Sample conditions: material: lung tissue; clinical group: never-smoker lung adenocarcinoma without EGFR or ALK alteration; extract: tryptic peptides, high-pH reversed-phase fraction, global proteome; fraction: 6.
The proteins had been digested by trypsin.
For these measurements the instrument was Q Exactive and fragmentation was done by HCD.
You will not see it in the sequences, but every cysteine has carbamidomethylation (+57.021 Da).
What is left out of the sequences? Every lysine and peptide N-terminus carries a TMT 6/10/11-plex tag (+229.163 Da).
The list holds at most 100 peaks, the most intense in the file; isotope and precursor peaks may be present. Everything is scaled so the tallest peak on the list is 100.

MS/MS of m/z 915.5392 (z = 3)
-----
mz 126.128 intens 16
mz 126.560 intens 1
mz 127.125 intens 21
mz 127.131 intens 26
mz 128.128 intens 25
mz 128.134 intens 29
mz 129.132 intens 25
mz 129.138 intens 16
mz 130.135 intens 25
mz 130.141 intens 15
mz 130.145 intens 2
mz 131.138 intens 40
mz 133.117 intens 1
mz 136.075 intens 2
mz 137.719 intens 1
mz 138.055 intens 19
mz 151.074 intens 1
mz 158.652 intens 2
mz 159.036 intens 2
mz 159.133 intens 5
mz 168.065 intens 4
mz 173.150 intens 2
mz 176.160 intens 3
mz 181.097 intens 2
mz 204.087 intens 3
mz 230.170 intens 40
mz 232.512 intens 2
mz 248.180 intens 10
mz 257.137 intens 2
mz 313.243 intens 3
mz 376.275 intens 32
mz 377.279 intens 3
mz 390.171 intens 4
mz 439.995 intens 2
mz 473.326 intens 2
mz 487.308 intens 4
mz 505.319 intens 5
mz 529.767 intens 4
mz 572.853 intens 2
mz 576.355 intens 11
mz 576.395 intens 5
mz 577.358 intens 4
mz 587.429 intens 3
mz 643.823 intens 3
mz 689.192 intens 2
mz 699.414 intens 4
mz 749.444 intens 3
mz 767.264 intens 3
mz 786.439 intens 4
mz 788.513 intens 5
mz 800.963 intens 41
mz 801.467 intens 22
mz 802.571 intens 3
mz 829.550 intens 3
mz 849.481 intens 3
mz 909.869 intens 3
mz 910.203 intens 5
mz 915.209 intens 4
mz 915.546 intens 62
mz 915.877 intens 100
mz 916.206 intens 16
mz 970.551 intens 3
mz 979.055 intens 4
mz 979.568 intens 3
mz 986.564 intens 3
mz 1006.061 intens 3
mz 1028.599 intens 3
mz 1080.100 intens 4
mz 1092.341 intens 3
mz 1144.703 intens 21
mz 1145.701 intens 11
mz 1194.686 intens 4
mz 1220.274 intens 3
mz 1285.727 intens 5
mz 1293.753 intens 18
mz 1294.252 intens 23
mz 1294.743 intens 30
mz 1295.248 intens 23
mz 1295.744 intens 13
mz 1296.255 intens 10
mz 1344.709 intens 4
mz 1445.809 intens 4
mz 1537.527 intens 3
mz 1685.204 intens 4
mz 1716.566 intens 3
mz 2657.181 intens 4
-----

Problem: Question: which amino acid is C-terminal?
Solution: Lysine, written K.

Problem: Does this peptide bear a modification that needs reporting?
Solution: No, none to report.

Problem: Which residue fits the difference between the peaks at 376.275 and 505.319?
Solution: A difference of 129.044 is observed; it matches glutamate (E), residue mass 129.043.

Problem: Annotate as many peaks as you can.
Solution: y1 (376.275); y2 (505.319); y3 (576.355); y5 (788.513); b1 (587.429); b3 (829.550); b6 (1144.703); b6++ (572.853); b10++ (800.963); b14++ (979.055); b15++ (1028.599); y2-H2O (487.308); b8-NH3++ (699.414); b12-NH3++ (849.481); b14-NH3++ (970.551); prec-NH3+++ (909.869); prec+++ (915.546); cleaved tag (230.170); tag reporter (126.128); tag reporter (127.125); tag reporter (127.131); tag reporter (128.128); tag reporter (128.134); tag reporter (129.132); tag reporter (129.138); tag reporter (130.135); tag reporter (130.141); tag reporter (130.145); tag reporter (131.138); y1 isotope (377.279); y3 isotope (577.358); b10++ isotope (801.467); prec-NH3+++ isotope (910.203); prec+++ isotope (915.877); prec+++ 2nd isotope (916.206); b6 isotope (1145.701)

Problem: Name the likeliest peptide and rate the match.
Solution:
1) KLELSDNRVSGGLEVLAEK | 99%

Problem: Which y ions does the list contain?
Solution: y1, y2, y3 and y5.

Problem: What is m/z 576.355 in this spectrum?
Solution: The ion observed at m/z 576.355 is y3. It represents the last 3 residues (AEK), charge 1+.